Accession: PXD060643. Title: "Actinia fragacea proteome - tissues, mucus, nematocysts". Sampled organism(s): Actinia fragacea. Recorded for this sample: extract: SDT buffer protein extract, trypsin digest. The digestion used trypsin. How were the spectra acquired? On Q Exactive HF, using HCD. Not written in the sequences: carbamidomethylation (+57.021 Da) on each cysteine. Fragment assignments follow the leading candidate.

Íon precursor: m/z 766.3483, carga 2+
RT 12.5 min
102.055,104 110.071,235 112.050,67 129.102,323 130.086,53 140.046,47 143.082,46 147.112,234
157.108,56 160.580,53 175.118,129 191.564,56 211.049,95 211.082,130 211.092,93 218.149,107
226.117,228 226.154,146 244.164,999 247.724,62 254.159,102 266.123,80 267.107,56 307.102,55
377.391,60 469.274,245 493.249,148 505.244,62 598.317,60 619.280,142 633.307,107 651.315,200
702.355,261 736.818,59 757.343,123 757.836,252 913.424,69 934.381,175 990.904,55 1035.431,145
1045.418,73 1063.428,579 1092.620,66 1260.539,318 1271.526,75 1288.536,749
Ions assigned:
* 147.112 = y1 +K
* 244.164 = y2 +P
* 469.274 = y4 +PQ
* 598.317 = y5 +E
* 913.424 = y8 +EGE
* 254.159 = b2 +RP
* 619.280 = b5 +YSD
* 934.381 = b8 +EGE
* 1063.428 = b9 +E
* 1288.536 = b11 +PQ
* 129.102 = y1-H2O
* 130.086 = y1-NH3
* 226.154 = y2-H2O
* 1260.539 = y11-H2O
* 1045.418 = b9-H2O
* 1035.431 = a9
* 757.343 = parent-H2O++
* 757.836 = parent-NH3++
* 226.117 = int. PQ
* 102.055 = E immonium
Sequence: RPYSDEGEEPQPK
Confidence in the match: fairly confident
Modified residues: none
Molecular formula: C65H98N18O25
Precursor mass error: -8.5 ppm
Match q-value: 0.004
Protein: Far upstream element-binding protein 3-like isoform X1 (LOC116290080, A0A6P8H924)
Protein positions: 63-75